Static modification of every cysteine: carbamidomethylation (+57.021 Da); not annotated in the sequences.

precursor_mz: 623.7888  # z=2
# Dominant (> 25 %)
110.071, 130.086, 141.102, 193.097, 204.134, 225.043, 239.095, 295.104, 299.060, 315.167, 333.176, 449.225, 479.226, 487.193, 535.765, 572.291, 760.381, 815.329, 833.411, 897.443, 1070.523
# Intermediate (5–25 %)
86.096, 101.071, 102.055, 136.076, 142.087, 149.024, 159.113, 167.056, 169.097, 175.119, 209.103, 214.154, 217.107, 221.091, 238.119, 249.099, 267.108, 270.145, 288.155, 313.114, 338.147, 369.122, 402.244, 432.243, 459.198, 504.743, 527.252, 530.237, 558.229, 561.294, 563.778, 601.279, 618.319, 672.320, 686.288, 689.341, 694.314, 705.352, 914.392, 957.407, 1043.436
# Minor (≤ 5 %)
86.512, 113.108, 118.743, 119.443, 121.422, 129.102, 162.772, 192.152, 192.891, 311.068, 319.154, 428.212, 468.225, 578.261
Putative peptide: unknown

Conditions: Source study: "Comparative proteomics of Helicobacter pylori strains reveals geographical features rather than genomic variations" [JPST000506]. Recorded for this sample: organism: Helicobacter pylori. Enzyme: trypsin.